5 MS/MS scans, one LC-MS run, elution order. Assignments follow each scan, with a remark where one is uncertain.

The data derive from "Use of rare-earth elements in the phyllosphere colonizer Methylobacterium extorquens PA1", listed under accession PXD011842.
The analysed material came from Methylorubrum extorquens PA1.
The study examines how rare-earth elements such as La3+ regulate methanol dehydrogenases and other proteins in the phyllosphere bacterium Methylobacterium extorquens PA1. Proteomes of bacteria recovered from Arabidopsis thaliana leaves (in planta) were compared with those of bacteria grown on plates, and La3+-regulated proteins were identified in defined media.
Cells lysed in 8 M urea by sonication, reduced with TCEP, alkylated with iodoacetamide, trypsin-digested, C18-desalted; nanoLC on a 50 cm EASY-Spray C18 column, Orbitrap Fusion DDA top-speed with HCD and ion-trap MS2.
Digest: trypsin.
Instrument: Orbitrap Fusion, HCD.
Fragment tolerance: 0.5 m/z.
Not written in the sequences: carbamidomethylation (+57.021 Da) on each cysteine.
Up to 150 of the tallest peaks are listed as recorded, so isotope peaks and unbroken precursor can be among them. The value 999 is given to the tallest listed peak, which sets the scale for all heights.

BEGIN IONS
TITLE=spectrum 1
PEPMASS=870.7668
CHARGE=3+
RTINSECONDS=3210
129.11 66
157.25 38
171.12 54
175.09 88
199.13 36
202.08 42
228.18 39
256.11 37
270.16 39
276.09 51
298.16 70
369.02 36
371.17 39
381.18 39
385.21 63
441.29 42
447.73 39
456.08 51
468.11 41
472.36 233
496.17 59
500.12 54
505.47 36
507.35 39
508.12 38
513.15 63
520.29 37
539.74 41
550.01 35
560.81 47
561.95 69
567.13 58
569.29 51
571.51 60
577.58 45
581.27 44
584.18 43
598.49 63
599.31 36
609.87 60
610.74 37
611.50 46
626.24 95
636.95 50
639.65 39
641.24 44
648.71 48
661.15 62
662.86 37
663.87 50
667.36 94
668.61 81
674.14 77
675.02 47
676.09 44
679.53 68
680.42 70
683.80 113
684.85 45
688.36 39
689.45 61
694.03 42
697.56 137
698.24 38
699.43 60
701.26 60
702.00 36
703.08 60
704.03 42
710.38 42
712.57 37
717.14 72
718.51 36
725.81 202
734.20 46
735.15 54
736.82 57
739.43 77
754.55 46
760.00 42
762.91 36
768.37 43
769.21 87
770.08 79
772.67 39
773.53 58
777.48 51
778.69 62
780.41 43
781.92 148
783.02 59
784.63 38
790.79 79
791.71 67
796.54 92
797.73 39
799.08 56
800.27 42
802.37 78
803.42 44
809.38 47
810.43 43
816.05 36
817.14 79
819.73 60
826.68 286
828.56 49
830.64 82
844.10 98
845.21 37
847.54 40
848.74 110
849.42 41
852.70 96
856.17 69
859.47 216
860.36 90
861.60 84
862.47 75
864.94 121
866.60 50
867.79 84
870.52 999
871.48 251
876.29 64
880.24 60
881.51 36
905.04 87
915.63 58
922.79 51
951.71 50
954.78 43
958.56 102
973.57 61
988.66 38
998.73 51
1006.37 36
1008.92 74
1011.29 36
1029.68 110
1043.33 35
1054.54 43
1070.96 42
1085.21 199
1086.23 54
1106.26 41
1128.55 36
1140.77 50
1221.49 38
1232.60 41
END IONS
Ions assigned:
- 175.09: y1
- 472.36: y4
- 505.47: b11(2+)
- 561.95: b12(2+)
- 626.24: b13(2+)
- 667.36: b7
- 683.80: b14(2+)
- 781.92: b16-H2O(2+)
- 802.37: y7
- 803.42: y7 iso1
- 826.68: b17(2+)
- 859.47: y8
- 860.36: y8 iso1
- 958.56: y9
- 1029.68: y10 or y20(2+)
Best match: KGGTAHDPASSIEDTLAVGQSDPVTR via the M+1 peak [0.99]

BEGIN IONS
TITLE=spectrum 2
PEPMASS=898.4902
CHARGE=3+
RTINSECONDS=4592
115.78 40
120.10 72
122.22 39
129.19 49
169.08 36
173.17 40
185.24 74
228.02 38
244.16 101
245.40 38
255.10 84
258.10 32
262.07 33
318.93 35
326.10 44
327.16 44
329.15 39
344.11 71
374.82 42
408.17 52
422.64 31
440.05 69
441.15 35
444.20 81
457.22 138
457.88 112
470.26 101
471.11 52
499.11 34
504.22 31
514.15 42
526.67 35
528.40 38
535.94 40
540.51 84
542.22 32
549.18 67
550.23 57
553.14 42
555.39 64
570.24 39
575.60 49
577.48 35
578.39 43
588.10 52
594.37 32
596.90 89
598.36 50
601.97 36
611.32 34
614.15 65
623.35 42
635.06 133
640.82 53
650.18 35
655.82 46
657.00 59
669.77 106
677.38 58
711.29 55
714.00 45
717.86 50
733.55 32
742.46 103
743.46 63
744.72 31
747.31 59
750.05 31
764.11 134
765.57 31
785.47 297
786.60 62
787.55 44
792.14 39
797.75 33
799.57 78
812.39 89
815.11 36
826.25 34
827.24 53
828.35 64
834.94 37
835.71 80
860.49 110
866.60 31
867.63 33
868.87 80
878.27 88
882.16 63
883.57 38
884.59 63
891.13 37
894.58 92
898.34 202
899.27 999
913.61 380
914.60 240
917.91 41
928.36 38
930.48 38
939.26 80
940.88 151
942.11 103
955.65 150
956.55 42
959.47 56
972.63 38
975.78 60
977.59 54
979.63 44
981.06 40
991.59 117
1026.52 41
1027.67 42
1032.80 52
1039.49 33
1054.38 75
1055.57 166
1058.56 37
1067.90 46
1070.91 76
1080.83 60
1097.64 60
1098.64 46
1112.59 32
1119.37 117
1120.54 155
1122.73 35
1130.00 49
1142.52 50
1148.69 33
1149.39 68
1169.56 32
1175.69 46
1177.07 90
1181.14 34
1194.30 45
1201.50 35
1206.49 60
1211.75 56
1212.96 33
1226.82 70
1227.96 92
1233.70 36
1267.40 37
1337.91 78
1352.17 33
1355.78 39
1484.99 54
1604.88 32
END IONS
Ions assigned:
- 120.10: immonium F
- 244.16: y2
- 255.10: b3-H2O
- 344.11: b4
- 457.22: b5
- 470.26: y4
- 540.51: b11-H2O(2+) or y10-H2O(2+)
- 598.36: y5
- 714.00: y13(2+)
- 785.47: b8
- 786.60: b8 iso1
- 891.13: b18(2+)
- 913.61: y8
- 914.60: y8 iso1
- 1097.64: y10
- 1098.64: y10 iso1
- 1112.59: b22(2+)
- 1119.37: y21(2+)
- 1175.69: y22(2+)
- 1226.82: y11
Best match: (carb)-GATALKAEPQSLGSIEALPFAKPEPK [0.75]; else something unlisted [0.25]

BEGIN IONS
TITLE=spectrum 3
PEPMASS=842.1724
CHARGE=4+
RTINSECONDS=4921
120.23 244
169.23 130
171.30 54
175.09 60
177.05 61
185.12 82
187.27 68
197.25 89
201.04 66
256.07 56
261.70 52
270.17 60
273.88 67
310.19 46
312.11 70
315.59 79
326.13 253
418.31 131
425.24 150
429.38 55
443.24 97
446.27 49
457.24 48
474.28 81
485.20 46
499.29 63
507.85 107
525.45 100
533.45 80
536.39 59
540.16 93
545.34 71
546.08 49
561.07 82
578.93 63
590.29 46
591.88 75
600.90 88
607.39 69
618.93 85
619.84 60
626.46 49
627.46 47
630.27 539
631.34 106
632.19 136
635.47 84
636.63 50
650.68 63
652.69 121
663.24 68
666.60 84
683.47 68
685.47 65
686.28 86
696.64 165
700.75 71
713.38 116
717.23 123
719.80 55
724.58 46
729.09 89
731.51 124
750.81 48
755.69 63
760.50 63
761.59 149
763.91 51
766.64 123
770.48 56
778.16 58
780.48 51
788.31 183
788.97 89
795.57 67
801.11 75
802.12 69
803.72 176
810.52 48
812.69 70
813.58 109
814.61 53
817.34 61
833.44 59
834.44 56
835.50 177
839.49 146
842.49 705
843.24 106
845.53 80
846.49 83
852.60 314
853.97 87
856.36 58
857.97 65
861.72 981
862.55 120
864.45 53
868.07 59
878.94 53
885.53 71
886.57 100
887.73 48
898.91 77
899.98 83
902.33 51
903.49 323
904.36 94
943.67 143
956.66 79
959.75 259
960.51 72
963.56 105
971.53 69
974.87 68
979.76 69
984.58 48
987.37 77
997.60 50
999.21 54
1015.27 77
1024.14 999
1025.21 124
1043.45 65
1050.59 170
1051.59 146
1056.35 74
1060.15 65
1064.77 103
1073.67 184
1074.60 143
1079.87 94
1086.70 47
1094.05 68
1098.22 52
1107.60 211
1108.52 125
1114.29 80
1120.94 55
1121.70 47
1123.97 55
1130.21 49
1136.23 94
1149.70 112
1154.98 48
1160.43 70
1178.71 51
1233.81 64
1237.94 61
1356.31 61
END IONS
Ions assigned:
- 120.23: immonium F
- 175.09: y1
- 185.12: b2
- 418.31: y4
- 533.45: y5
- 630.27: y6
- 631.34: y6 iso1
- 686.28: b7
- 713.38: y7-H2O
- 731.51: y7
- 770.48: y8-H2O
- 788.31: y8
- 852.60: b17-H2O(2+)
- 861.72: b17(2+)
- 903.49: y9
- 904.36: y9 iso1
- 959.75: b19(2+)
- 1024.14: b20(2+)
- 1050.59: y10 or b10
- 1064.77: b21-H2O(2+) or b32(3+)
- 1073.67: b21(2+)
- 1107.60: y11
- 1108.52: y11 iso1
- 1149.70: b23-H2O(2+) or y23-H2O(2+)
Best match: ALIDDTGKHVPYAGPSVPVEVLGFN(deam)GTPDAGDR [0.98]

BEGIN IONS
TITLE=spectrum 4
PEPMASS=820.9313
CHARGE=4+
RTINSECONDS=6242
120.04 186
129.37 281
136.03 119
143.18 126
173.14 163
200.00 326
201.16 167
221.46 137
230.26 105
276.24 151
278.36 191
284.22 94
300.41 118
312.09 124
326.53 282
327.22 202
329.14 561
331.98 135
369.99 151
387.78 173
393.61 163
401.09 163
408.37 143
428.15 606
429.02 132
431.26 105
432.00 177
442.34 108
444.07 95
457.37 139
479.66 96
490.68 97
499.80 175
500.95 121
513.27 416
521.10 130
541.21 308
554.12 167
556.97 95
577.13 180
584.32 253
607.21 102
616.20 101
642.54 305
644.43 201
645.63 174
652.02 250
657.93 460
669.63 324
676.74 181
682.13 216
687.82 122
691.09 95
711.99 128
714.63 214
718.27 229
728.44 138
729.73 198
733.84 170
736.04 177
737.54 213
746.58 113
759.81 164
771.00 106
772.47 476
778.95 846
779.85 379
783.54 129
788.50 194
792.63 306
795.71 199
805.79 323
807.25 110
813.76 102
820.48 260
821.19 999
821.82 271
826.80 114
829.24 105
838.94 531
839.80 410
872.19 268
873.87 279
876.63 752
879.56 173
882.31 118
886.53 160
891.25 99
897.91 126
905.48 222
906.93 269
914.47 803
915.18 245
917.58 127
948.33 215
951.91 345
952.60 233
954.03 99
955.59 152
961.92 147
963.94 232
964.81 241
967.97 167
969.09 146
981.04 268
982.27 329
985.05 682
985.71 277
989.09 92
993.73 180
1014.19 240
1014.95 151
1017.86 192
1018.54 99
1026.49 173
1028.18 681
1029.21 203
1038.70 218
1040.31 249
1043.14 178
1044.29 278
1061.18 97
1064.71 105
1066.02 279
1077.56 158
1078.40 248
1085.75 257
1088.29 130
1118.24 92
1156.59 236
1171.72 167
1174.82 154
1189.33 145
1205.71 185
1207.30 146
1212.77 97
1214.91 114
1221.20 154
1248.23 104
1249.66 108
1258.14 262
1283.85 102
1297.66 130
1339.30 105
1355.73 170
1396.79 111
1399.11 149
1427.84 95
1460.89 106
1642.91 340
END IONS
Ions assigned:
- 120.04: immonium F
- 200.00: b2
- 329.14: b3
- 428.15: b4
- 429.02: b4 iso1
- 513.27: y4
- 541.21: b5
- 778.95: y13(2+)
- 838.94: y21(3+)
- 872.19: y14(2+)
- 876.63: y22(3+)
- 914.47: y23(3+)
- 951.91: y24(3+)
- 981.04: y16(2+)
- 985.05: y25(3+)
- 1028.18: y26(3+)
- 1038.70: y17(2+)
- 1156.59: y19(2+)
- 1189.33: b21(2+)
Best match: (carb)-GVEVLLLSDHVDAFWPEQLGKFEDKPLR [0.90]

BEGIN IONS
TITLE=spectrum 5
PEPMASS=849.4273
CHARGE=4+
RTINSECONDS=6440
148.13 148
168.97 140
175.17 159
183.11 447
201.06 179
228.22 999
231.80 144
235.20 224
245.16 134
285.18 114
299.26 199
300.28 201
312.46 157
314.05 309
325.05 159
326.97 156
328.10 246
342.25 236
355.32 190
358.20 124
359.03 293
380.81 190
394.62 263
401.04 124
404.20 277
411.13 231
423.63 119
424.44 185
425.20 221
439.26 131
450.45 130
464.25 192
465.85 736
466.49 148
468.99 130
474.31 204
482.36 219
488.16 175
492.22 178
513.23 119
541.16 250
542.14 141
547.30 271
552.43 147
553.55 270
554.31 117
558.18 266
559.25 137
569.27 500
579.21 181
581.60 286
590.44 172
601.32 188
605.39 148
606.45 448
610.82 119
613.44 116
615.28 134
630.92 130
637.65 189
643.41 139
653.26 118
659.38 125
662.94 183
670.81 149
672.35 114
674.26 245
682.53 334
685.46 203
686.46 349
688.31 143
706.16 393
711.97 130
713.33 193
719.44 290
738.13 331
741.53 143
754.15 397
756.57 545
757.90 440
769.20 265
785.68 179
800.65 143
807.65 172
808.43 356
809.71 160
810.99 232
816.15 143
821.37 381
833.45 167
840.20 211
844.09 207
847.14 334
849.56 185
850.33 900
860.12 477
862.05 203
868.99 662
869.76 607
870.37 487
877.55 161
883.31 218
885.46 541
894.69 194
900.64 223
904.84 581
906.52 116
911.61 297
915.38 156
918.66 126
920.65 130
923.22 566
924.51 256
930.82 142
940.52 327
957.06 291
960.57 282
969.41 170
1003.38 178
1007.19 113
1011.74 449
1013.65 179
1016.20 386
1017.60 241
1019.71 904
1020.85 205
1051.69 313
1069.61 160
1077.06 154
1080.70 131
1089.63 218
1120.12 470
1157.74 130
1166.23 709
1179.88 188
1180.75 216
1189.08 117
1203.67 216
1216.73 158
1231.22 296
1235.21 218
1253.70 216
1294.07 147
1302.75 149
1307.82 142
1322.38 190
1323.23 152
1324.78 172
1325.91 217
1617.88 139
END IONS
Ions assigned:
- 175.17: y1
- 228.22: b2
- 359.03: b3
- 425.20: y3
- 569.27: b5
- 682.53: b6
- 808.43: y8
- 868.99: y17(2+)
- 904.84: y18(2+)
- 911.61: b9
- 923.22: y9
- 1019.71: y20(2+)
- 1051.69: y10
- 1253.70: y12
- 1294.07: b25(2+)
- 1324.78: y13
Best match: LNMPIIASAMDTVTEAPMAIAMAQN(deam)GGLGVIHR [0.95]